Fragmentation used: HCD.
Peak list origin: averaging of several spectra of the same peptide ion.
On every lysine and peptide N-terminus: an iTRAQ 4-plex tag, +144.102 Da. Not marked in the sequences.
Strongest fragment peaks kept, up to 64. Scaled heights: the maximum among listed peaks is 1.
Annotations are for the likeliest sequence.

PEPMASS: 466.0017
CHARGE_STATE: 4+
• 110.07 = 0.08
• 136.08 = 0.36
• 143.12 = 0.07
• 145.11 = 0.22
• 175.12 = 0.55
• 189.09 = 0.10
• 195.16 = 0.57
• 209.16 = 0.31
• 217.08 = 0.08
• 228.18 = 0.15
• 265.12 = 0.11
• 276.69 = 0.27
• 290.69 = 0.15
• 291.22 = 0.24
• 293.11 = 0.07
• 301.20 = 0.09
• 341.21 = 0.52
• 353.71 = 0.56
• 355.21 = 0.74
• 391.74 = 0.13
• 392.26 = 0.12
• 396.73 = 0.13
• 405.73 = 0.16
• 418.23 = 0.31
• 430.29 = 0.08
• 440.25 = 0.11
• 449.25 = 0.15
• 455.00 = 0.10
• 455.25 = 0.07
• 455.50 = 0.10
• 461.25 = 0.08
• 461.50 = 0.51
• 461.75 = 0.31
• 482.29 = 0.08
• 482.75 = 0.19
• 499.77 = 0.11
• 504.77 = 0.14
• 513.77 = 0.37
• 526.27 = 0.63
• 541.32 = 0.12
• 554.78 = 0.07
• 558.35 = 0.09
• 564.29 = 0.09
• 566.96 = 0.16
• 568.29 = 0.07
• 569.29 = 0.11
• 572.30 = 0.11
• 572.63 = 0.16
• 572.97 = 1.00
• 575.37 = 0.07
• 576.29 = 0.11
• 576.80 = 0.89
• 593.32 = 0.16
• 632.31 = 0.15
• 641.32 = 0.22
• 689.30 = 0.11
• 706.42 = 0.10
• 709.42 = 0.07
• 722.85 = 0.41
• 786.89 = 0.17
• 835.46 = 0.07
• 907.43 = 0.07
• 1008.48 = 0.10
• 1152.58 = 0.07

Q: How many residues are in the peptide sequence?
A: 11 residues long.

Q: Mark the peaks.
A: y1 175.12; y3 575.37; y4 706.42; y4(2+) 353.71; y5 835.46; y5(2+) 418.23; y6(2+) 482.75; y7(2+) 526.27; y8 1152.58; y8(2+) 576.80; y9(2+) 641.32; y10(2+) 722.85; b1(2+) 209.16; b2(2+) 290.69; b3 709.42; b3(2+) 355.21; b4(2+) 405.73; b5(2+) 449.25; b6(2+) 513.77; y2-NH3 430.29; y3-NH3 558.35; y9-H2O(2+) 632.31; b4-H2O(2+) 396.73; b5-H2O(2+) 440.25; b6-H2O(2+) 504.77; b7-H2O(2+) 569.29; precursor-H2O(4+) 461.50; int(TS) 189.09; int(SE) 217.08; int(YE-CO) 265.12; int(YE) 293.11; imm(Y) 136.08; cleaved tag 145.11; precursor-H2O(4+) iso1 461.75

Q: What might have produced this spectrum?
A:
* KYETSEEMQKR	firm, 99%

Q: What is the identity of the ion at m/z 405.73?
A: The peak at m/z 405.73 belongs to b4(2+), i.e. the first 4 residues (KYET), charge 2+.

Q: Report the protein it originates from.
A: Falcipain-3 (FP3, Q8IIL0), residues 181 to 191.

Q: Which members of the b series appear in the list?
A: b1, b2, b3, b4, b5 and b6.